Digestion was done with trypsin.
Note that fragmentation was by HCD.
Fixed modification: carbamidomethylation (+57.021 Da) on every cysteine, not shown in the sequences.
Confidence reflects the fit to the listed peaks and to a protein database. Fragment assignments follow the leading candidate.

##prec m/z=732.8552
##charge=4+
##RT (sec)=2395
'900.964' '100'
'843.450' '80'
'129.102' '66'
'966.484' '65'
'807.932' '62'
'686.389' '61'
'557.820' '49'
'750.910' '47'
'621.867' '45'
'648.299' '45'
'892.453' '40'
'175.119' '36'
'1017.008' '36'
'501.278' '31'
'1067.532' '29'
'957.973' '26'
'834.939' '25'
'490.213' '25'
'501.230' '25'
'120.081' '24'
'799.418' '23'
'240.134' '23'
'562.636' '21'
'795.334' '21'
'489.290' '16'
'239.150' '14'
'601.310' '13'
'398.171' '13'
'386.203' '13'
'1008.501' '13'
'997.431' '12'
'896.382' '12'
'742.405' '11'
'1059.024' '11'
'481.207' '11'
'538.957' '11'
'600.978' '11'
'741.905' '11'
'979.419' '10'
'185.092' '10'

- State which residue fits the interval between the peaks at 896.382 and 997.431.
  With a residue mass of 101.048, threonine (T) matches the gap of 101.049.

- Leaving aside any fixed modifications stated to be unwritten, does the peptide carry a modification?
  Yes, the peptide is modified: oxidation on M6.

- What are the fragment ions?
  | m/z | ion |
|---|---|
| 175.119 | y1 +R |
| 489.290 | y4 +TGR |
| 501.278 | y9^2+ |
| 557.820 | y10^2+ +I |
| 621.867 | y11^2+ +K |
| 686.389 | y12^2+ +E |
| 750.910 | y13^2+ +E |
| 807.932 | y14^2+ +N |
| 538.957 | y14^3+ |
| 843.450 | y15^2+ +A |
| 562.636 | y15^3+ |
| 900.964 | y16^2+ +D |
| 600.978 | y16^3+ |
| 966.484 | y17^2+ +M |
| 1017.008 | y18^2+ +T |
| 1067.532 | y19^2+ +T |
| 386.203 | b3 +KQE |
| 501.230 | b4 +D |
| 648.299 | b5 +F |
| 795.334 | b6 +M[Oxidation] |
| 398.171 | b6^2+ |
| 896.382 | b7 +T |
| 997.431 | b8 +T |
| 601.310 | y5-17 |
| 741.905 | y13-18^2+ |
| 799.418 | y14-17^2+ |
| 834.939 | y15-17^2+ |
| 892.453 | y16-17^2+ |
| 957.973 | y17-17^2+ |
| 1008.501 | y18-17^2+ |
| 1059.024 | y19-17^2+ |
| 239.150 | b2-18 |
| 240.134 | b2-17 |
| 120.081 | b2-18^2+ |
| 185.092 | b3-17^2+ |
| 979.419 | b8-18 |
| 490.213 | b8-18^2+ |
| 742.405 | y13-18^2+ M+1 |

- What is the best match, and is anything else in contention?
  KQEDFM[Oxidation]TTMDANEEKINAVVETGRR (0.99)

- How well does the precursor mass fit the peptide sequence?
  Theory gives m/z 732.8511; the error is then +5.6 ppm.

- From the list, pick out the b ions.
  b3, b4, b5, b6, b7 and b8.

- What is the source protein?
  Spectrin beta chain, non-erythrocytic 1 (SPTBN1, Q01082), residues 1210 to 1234.

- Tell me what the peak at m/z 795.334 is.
  What appears at m/z 795.334 is b6, namely the first 6 residues (KQEDFM), charge 1+.